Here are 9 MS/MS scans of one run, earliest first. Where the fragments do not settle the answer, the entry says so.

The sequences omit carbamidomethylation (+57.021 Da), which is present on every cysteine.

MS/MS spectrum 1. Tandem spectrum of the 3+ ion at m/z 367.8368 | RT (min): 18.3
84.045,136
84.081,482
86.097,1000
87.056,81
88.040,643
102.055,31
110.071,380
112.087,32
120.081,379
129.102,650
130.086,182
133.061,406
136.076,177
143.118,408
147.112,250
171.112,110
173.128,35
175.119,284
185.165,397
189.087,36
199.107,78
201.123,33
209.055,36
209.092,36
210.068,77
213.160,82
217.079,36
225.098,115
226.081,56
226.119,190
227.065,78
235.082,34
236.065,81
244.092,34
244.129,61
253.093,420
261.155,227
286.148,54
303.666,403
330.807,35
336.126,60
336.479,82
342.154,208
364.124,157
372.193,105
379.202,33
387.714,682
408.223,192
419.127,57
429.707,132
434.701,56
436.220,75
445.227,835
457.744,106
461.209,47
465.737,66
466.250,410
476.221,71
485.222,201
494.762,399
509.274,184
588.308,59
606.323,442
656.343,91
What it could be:
- DQDHPTFNK, probability 0.99
Ions assigned: y_1-H2O (129.102), a_1 (88.040), Imm-K-NH3 (84.081), y_5 (606.323), y_5++ (303.666), Imm-H (110.071), Imm-F (120.081), y_1 (147.112), y_2 (261.155), y_8-NH3++ (485.222), y_3 (408.223), y_4 (509.274), y_1-NH3 (130.086), Imm-Q-NH3 (84.045), y_7++ (429.707), y_6++ (372.193), Imm-N (87.056), b_2-NH3 (227.065), y_2-NH3 (244.129), y_5-H2O (588.308), b_2-H2O (226.081), b_2 (244.092)

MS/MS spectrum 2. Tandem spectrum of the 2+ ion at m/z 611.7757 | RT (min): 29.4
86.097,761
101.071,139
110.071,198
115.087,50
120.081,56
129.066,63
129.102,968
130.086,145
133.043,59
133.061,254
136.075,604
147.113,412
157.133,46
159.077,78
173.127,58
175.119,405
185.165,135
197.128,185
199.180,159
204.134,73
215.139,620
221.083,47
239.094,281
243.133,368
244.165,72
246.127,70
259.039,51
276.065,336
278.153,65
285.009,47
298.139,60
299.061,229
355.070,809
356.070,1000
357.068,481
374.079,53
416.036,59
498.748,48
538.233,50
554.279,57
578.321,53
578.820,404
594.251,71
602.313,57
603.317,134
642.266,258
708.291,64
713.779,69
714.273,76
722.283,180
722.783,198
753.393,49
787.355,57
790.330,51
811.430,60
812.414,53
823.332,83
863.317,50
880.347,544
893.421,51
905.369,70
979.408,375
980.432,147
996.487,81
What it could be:
- EIVGDNNSDMK picked at isotope +1, probability 0.99
Ions assigned: y_1-H2O (129.102), Imm-L/I (86.097), a_2 (215.139), y_8 (880.347), y_1 (147.113), y_9 (979.408), b_2 (243.133), y_1-NH3 (130.086), y_7 (823.332), y_5 (594.251), y_2 (278.153), y_6 (708.291), y_8-NH3 (863.317), y_10-NH3++ (538.233)

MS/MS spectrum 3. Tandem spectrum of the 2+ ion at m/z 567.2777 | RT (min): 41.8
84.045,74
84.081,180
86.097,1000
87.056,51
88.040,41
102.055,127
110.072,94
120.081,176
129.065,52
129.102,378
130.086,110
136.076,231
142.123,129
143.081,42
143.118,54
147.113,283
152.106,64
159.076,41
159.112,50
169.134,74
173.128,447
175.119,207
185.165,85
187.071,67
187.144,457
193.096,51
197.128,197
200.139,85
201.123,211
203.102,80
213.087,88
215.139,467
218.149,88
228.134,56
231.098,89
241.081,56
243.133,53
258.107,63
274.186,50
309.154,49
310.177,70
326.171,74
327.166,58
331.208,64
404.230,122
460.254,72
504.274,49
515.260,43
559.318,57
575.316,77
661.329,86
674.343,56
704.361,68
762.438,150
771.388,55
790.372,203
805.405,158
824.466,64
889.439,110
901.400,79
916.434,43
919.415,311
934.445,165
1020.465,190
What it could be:
- ITEEQ(+0.98)QWAK, probability 0.60
- ITEEQQ(+0.98)WAK, probability 0.40
The fragments leave the site open.
Ions assigned (top candidate): Imm-L/I (86.097), b_2 (215.139), a_2 (187.144), y_1-H2O (129.102), y_7 (919.415), y_1 (147.113), y_2-NH3 (201.123), y_6 (790.372), b_2-H2O (197.128), y_8 (1020.465), Imm-K-NH3 (84.081), Imm-E (102.055), y_3 (404.230), y_1-NH3 (130.086), int. TE (231.098), y_2 (218.149), int. TE-H2O (213.087), y_5 (661.329), y_2-H2O (200.139), int. TE-CO (203.102), y_7-H2O (901.400), b_3-H2O (326.171), Imm-E-H2O (84.045), int. Q(+0.98)Q (258.107), y_4-NH3 (515.260)

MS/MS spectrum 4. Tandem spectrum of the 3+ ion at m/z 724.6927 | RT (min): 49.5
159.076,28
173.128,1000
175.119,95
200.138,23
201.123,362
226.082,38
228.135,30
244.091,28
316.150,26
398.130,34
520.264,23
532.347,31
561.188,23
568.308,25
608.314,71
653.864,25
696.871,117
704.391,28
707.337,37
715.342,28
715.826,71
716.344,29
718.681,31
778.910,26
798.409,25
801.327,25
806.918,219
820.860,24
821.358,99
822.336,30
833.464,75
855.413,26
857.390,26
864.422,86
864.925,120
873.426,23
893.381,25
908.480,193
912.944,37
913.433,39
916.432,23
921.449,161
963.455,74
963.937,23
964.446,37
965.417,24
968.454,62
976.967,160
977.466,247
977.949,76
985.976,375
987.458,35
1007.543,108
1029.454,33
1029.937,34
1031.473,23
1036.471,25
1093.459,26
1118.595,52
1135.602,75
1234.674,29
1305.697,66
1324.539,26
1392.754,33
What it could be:
- TVENDGYSAVQVGFGDKKEK picked at isotope +1, probability 0.99
Ions assigned: a_2 (173.128), y_18++ (985.976), b_2 (201.123), y_18-NH3++ (977.466), y_15++ (806.918), y_8 (908.480), y_17++ (921.449), y_18-H2O++ (976.967), y_16++ isotope (864.925), y_13++ (696.871), y_9 (1007.543), y_16++ (864.422), y_7-H2O (833.464), y_10 (1135.602), y_12 (1305.697), y_10-NH3 (1118.595), int. EN-H2O (226.082), y_17-NH3++ (912.944), y_13 (1392.754), y_4 (532.347), parent-NH3+++ (718.681), int. VQ (228.135), y_11 (1234.674), y_6 (704.391), int. EN (244.091), int. SA (159.076), y_16-H2O++ (855.413), b_10 (1036.471), y_15-NH3++ (798.409), y_10++ (568.308), int. VQ-CO (200.138)

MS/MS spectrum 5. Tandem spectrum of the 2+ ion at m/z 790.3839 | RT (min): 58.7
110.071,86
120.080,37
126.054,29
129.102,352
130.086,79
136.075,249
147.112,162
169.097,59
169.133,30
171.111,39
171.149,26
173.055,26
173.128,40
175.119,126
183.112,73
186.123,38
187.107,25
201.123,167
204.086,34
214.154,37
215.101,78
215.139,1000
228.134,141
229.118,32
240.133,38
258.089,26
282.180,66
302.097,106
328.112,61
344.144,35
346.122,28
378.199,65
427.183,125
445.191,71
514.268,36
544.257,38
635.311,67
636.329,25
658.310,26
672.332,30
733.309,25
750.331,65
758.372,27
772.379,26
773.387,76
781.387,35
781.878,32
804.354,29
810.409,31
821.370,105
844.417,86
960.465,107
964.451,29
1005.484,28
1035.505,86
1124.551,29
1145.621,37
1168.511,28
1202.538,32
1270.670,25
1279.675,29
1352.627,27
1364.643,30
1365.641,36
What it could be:
- VDETVADTKNGAYPV picked at isotope +1, probability 0.50
- VDETVADTKN(+0.98)GAYPV, probability 0.15
- none of these, probability 0.35
A deamidated peptide is hard to tell from a heavier isotope of the unmodified one.
Ions assigned (top candidate): y_2 (215.139), Imm-Y (136.075), b_4-H2O (427.183), y_10 (1035.505), b_2 (215.101), b_4 (445.191), y_3 (378.199), int. DET-H2O (328.112), b_5 (544.257), b_13 isotope (1365.641), b_3 (344.144), b_13 (1364.643), int. DET (346.122), a_2 (187.107)

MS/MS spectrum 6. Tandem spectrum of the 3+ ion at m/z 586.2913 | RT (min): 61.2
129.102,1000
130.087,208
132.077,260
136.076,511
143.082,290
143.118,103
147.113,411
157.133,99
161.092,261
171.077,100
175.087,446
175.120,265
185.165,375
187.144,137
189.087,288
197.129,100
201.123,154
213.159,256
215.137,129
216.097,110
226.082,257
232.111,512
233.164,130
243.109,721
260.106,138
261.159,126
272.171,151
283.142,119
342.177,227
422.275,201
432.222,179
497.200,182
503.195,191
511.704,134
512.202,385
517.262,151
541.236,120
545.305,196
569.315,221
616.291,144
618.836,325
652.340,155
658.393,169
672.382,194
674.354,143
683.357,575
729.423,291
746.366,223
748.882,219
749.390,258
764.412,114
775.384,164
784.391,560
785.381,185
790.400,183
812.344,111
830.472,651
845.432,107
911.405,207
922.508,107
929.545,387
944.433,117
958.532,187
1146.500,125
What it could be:
- CVMEVSQHLGNNIVR picked at isotope +1, probability 0.99
Ions assigned: y_12++ (683.357), a_2 (232.111), y_11++ (618.836), y_1 (175.120), y_13++ isotope (749.390), y_10++ (569.315), y_13++ (748.882), y_6 (672.382), y_12-H2O++ (674.354), b_2 (260.106), y_8 (922.508)

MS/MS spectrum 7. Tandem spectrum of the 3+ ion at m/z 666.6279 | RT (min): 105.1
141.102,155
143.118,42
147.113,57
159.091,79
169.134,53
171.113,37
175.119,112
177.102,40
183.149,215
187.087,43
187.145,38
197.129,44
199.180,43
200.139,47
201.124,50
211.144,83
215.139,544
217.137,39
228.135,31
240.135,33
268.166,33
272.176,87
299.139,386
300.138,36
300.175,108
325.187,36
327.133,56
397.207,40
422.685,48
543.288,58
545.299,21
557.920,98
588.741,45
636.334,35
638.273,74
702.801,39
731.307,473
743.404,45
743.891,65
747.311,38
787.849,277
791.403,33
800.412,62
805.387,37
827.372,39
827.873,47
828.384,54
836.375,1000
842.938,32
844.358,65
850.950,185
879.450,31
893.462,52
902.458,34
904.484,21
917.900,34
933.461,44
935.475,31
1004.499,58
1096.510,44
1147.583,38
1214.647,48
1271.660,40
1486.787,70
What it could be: unknown

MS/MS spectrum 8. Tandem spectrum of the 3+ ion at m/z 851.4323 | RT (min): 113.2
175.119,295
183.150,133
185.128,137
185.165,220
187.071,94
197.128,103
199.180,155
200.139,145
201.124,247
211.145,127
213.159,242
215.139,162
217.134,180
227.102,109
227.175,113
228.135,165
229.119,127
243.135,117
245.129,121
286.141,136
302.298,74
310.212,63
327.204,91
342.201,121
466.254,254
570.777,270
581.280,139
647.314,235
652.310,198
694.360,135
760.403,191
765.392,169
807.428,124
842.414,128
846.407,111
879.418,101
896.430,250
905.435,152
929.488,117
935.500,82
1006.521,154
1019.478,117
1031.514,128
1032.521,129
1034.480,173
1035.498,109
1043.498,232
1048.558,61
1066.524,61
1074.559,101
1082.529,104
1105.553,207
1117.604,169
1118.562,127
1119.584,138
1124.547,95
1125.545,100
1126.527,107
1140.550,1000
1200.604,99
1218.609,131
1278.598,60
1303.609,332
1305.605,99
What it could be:
- LVLATTTYNASIYPFMNDFITR picked at isotope +1, probability 0.65
- LVLATTTYN(+0.98)ASIYPFMNDFITR, probability 0.25
A deamidated peptide is hard to tell from a heavier isotope of the unmodified one.
Ions assigned (top candidate): y_9 (1140.550), y_10 (1303.609), y_1 (175.119), y_9++ (570.777), y_7 (896.430), b_2 (213.159), y_8 (1043.498), a_2 (185.165), y_10++ (652.310), y_6 (765.392), b_11-NH3 (1118.562), b_10 (1048.558)

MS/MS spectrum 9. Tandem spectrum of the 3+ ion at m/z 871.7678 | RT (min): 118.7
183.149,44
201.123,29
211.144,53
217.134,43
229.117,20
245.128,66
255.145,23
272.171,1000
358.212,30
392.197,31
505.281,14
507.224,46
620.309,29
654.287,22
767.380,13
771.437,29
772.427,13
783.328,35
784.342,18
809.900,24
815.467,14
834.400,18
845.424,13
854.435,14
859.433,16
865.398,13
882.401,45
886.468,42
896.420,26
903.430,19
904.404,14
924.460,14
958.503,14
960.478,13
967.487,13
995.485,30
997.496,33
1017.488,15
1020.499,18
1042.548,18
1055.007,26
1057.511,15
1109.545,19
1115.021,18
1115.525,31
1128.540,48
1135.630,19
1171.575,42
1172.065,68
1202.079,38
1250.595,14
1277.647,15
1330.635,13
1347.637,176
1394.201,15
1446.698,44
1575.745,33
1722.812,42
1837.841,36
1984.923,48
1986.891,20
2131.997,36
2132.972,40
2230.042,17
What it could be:
- IPFFDFEVPTELNGVDTGILDPR with a sodium ion in place of a proton (+21.982 Da) (unlocalised), probability 0.90
Ions assigned: y_2 (272.171), int. PF (245.128), b_2 (211.144), y_20++ (1128.540), int. PFFD (507.224), a_2 (183.149), int. PF-CO (217.134), y_8 (886.468), y_21++ (1202.079), y_18++ (997.496), int. PFF (392.197), b_3 (358.212), b_8 (995.485), b_5 (620.309), y_7 (771.437), int. EV-CO (201.123), y_19++ (1055.007), b_7 (896.420), y_15++ (809.900), y_2-NH3 (255.145), int. PFFDF (654.287), int. EV (229.117), y_10 (1042.548), y_16++ (859.433), y_22++ (1250.595), b_4 (505.281), a_8 (967.487), b_6 (767.380)

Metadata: Digestion was done with trypsin.